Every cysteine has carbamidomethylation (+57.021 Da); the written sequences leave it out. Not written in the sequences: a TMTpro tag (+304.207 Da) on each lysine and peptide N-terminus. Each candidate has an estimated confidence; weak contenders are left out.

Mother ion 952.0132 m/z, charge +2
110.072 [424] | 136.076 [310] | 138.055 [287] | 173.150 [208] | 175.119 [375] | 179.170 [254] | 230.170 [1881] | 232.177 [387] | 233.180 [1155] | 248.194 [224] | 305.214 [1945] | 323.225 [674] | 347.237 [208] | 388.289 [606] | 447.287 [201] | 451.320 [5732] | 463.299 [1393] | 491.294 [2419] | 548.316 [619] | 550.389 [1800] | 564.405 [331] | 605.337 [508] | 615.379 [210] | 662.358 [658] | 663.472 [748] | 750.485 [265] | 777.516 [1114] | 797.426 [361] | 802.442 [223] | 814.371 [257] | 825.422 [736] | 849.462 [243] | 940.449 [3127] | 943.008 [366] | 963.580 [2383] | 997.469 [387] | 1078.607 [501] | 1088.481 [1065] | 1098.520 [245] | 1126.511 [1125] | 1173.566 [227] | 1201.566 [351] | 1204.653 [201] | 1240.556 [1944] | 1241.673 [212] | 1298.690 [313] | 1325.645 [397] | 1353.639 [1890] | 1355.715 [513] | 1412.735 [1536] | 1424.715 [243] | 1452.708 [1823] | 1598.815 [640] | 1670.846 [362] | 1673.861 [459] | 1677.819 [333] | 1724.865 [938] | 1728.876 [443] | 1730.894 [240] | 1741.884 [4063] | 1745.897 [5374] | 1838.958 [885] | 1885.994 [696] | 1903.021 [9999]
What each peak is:
mz,ion
136.076,immonium Y
305.214,tag ion
451.320,y1
463.299,a1
491.294,b1
548.316,b2
550.389,y2
605.337,b3
662.358,b4
663.472,y3
777.516,y4
797.426,a5
825.422,b5
940.449,b6
943.008,precursor-H2O(2+)
963.580,y6
997.469,b7
1078.607,y7
1098.520,a8
1126.511,b8
1240.556,b9
1241.673,y8
1298.690,y9
1325.645,a10
1353.639,b10
1355.715,y10
1412.735,y11
1424.715,a11
1452.708,b11
1903.021,precursor
Candidate peptides:
* WGGGYDGENLVK (very high, 99%)
Formula: C74[13C]14H133N17[15N]4O25 | Theoretical neutral mass: 1902.0133 Da | Precursor mass error: -0.7 ppm | Cleavages seen: 11 of 11 | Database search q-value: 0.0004 | Species: Python bivittatus | Precursor neutral mass: 1902.012 Da

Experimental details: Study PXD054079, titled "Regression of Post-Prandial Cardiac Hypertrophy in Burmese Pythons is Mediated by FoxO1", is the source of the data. Organism of origin: Python bivittatus. Sample conditions: material: heart ventricle tissue; mixed: pooled feeding timepoints (TMT multiplex). The digesting enzyme was trypsin. The spectra were recorded on Q Exactive HF-X. These are deconvoluted peaks, so an ion of higher charge, the precursor included, can appear at its 1+ m/z.